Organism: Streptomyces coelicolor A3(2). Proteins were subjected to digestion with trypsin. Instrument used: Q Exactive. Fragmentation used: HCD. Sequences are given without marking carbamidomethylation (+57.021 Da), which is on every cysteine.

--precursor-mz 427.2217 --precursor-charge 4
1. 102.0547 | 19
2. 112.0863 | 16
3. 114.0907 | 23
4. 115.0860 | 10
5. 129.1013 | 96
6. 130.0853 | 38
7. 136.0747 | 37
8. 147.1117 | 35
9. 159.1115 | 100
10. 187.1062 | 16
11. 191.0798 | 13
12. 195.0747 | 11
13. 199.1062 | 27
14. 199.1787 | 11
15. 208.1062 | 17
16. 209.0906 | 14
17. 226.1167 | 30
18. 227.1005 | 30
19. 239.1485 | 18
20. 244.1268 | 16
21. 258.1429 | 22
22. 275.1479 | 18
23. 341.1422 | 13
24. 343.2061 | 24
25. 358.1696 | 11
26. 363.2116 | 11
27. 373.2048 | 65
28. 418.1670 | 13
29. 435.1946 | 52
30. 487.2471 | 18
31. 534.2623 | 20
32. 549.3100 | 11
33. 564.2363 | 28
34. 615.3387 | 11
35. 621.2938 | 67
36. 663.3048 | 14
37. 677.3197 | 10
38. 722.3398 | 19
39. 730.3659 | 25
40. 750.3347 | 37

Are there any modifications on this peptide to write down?
No.

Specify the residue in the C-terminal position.
Lysine (K)

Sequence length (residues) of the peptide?
Residue count: 14.

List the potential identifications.
SVRYDELLDKNPEK
Assignment confidence: 99%

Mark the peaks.
102.05 is E immonium, 112.09 is R-NH3 immonium, 129.10 is y1-H2O+, 130.09 is y1-NH3+, 136.07 is Y immonium, 147.11 is y1+, 159.11 is a2+, 187.11 is b2+, 199.11 is int(PE-CO), 209.09 is int(PE-H2O), 227.10 is int(PE), 244.13 is y4++, 258.14 is y2-H2O+, 341.14 is int(NPE), 343.21 is b3+, 358.17 is int(DKN), 373.20 is y3+, 435.19 is int(RYD), 487.25 is y4+, 534.26 is int(VRYD), 564.24 is int(RYDE), 615.34 is y5+, 621.29 is b5+, 722.34 is a6+, 730.37 is y6+, 750.33 is b6+

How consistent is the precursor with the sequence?
The error is -6.2 ppm, given a calculated m/z of 427.2243.